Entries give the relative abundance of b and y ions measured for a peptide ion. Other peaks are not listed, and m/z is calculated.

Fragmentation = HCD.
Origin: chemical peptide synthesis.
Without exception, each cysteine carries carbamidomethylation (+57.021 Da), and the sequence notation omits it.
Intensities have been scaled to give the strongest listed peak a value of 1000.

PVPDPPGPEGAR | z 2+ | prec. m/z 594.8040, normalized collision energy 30
175.12,10 y1+
197.13,151 b2+
303.18,15 y3+
342.18,48 y7++
390.70,1000 y8++
409.21,34 b4+
448.22,23 y9++
496.74,297 y10++
529.27,20 y5+
546.28,23 y11++
586.29,82 y6+
683.35,95 y7+
780.40,458 y8+
895.43,26 y9+
992.48,128 y10+

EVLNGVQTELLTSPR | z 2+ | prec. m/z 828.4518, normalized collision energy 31
175.12,59 y1+
229.12,467 b2+
272.17,279 y2+
342.20,74 b3+
359.20,305 y3+
456.25,24 b4+
460.25,344 y4+
513.27,87 b5+
522.79,12 y9++
573.34,307 y5+
612.34,27 b6+
686.42,296 y6+
714.40,17 y13++
815.46,245 y7+
841.44,9 b8+
916.51,590 y8+
970.48,8 b9+
1044.57,1000 y9+
1143.64,171 y10+
1200.66,468 y11+
1297.70,79 b12+
1314.70,394 y12+
1427.79,88 y13+

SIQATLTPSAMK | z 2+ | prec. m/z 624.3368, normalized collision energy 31
147.11,77 y1+
201.12,293 b2+
278.15,114 y2+
329.18,262 b3+
349.19,63 y3+
400.22,79 b4+
424.73,6 y8++
436.22,36 y4+
501.27,19 b5+
524.28,18 y10++
533.28,1000 y5+
614.35,7 b6+
634.32,426 y6+
715.40,14 b7+
747.41,187 y7+
848.45,356 y8+
919.49,394 y9+
1047.55,151 y10+

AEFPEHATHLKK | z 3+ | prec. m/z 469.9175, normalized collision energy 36
147.11,382 y1+
201.09,1000 b2+
263.18,9 y4++
275.21,468 y2+
348.16,12 b3+
356.16,73 b6++
388.29,201 y3+
417.75,568 y7++
482.27,140 y8++
525.35,159 y4+
530.80,813 y9++
604.33,196 y10++
626.40,243 y5+
697.44,425 y6+
834.49,426 y7+
963.54,222 y8+
1060.59,126 y9+

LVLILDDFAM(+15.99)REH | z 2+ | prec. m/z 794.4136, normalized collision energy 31
156.08,207 y1+
213.16,872 b2+
285.12,27 y2+
326.24,1000 b3+
403.68,11 y6++
439.33,276 b4+
441.22,75 y3+
461.20,22 y7++
518.71,40 y8++
552.41,29 b5+
575.25,163 y9++
588.26,70 y4+
631.80,184 y10++
659.29,100 y5+
667.44,17 b6+
688.34,334 y11++
737.87,52 y12++
782.47,20 b7+
806.36,166 y6+
921.39,186 y7+
1036.42,365 y8+
1149.50,471 y9+
1262.58,154 y10+
1303.71,10 b11+
1375.67,104 y11+
1432.75,43 b12+

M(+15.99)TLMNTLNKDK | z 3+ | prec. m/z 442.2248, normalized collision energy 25
147.11,504 y1+
249.09,150 b2+
262.14,51 y2+
416.73,298 y7++
482.25,1000 y8++
504.28,478 y4+
538.79,827 y9++
589.32,312 y10++
617.36,186 y5+
718.41,124 y6+
832.45,188 y7+
963.49,44 y8+

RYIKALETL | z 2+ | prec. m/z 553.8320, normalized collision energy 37
132.10,648 y1+
233.15,863 y2+
316.70,161 b5++
320.17,118 b2+
373.24,206 b6++
433.26,1000 b3+
437.76,118 b7++
488.28,172 b8++
561.35,608 b4+
632.39,871 b5+
745.47,551 b6+
874.51,870 b7+

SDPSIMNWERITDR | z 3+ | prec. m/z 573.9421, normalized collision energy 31
175.12,142 y1+
203.07,130 b2+
330.69,18 y5++
488.25,36 y7++
504.28,13 y4+
545.28,110 y8++
610.80,468 y9++
667.34,504 y10++
710.85,1000 y11++
715.84,121 b12++
759.38,973 y12++

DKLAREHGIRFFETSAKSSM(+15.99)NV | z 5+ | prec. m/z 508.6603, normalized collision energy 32
118.09,1000 y1+
232.13,153 y2+
244.13,469 b2+
284.16,40 b7+++
357.21,220 b3+
392.89,51 b10+++
425.73,310 b7++
441.91,35 b11+++
490.94,210 b12+++
533.95,663 b13+++
567.63,404 b14+++
596.64,169 b15+++
620.32,135 b16+++
692.03,79 b18+++
713.39,82 b6+
728.36,104 y19+++
800.42,230 b13++
850.95,68 b14++
894.46,112 b15++
929.98,232 b16++

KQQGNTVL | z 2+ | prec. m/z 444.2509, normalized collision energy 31
132.10,539 y1+
231.17,199 y2+
257.16,64 b2+
278.65,50 b5++
329.17,479 b6++
378.70,10 b7++
385.22,92 b3+
442.24,45 b4+
556.28,233 b5+
657.33,1000 b6+
756.40,225 b7+